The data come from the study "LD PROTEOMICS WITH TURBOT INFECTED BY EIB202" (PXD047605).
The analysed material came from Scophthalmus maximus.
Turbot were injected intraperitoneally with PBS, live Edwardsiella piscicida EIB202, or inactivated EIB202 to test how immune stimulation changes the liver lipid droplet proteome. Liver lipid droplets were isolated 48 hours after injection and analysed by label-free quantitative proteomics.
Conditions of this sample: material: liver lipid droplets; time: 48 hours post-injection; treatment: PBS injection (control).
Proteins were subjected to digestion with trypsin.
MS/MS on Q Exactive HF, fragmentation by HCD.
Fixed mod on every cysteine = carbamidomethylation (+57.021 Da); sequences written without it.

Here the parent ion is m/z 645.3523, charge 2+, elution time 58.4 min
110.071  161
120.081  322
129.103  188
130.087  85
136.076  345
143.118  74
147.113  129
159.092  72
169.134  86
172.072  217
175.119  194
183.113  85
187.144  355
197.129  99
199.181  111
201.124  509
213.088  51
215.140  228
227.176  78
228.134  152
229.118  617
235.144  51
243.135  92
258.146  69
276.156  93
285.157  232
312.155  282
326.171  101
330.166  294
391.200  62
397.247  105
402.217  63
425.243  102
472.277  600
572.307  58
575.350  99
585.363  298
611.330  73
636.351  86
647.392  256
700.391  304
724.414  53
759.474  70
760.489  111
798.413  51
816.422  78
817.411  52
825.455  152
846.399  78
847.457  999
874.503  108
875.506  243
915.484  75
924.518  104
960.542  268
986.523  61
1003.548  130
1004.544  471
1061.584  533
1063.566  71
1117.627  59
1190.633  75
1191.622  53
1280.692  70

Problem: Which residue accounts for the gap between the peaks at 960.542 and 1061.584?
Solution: The gap equals 101.042 and corresponds to threonine (T), which has a residue mass of 101.048.

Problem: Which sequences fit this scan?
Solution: VETIFDLPVEK, high

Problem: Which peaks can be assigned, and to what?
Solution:
ion	m/z
imm(F)	120.08
y1-H2O	129.10
y1-NH3	130.09
y1	147.11
int PV-CO	169.13
int TI-CO	187.14
int PV	197.13
a2	201.12
int TI	215.14
b2	229.12
y2-H2O	258.15
y2	276.16
b3-H2O	312.16
int DLP	326.17
b3	330.17
b4-H2O	425.24
y4	472.28
b5-H2O	572.31
y5	585.36
parent-H2O²⁺	636.35
y6	700.39
y7	847.46
b8	915.48
y8	960.54
y9	1061.58
y10	1190.63
Another precursor seems to contribute: NGLEDIASTLVR (2+, m/z 644.35): b2 172.07, y1 175.12, b3 285.16, y5 575.35, y7 759.47, y8 874.50, y9 1003.55